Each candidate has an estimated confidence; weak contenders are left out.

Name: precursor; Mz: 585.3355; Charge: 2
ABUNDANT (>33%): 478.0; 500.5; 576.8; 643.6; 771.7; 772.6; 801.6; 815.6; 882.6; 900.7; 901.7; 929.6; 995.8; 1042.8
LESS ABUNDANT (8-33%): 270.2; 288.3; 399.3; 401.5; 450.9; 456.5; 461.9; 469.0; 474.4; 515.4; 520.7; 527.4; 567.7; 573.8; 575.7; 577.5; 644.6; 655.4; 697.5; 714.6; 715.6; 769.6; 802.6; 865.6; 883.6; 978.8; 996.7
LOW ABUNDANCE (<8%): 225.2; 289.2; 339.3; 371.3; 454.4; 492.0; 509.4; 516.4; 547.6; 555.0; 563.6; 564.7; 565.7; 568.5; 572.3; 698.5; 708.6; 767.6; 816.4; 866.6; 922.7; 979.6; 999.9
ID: GLVEGAQNIIR, confident
Modified residues: none
Molecular formula: C50H88N16O16
Share of listed intensity explained: 61%
Bond coverage: 9 of 10
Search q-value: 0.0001
Stretches of unproven order: G1-L2
Fragment ions: b3 270.2 | y2 288.3 | a4 371.3 | b4 399.3 | y3 401.5 | y8++ 450.9 | b5 456.5 | y9++ 500.5 | b6-H2O 509.4 | y4 515.4 | y4 M+1 516.4 | b6 527.4 | prec-H2O++ 576.8 | y5 643.6 | y5 M+1 644.6 | b7 655.4 | y6-NH3 697.5 | y6-NH3 M+1 698.5 | y6 714.6 | y6 M+1 715.6 | b8 769.6 | y7 771.7 | y7 M+1 772.6 | b9-NH3 865.6 | b9-NH3 M+1 866.6 | b9 882.6 | y8 900.7 | y8 M+1 901.7 | b10-NH3 978.8 | b10-NH3 M+1 979.6 | b10 995.8 | b10 M+1 996.7

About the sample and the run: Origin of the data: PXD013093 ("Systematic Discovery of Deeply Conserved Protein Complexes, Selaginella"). Organism of origin: Selaginella moellendorffii. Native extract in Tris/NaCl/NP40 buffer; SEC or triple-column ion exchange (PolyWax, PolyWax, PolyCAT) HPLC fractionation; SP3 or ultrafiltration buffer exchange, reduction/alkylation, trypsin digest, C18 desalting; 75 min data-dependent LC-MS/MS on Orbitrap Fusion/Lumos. Enzymatic digestion was performed using trypsin. Spectrometer: Orbitrap Fusion Lumos. Fragment masses are of low resolution, good to about 0.5 m/z.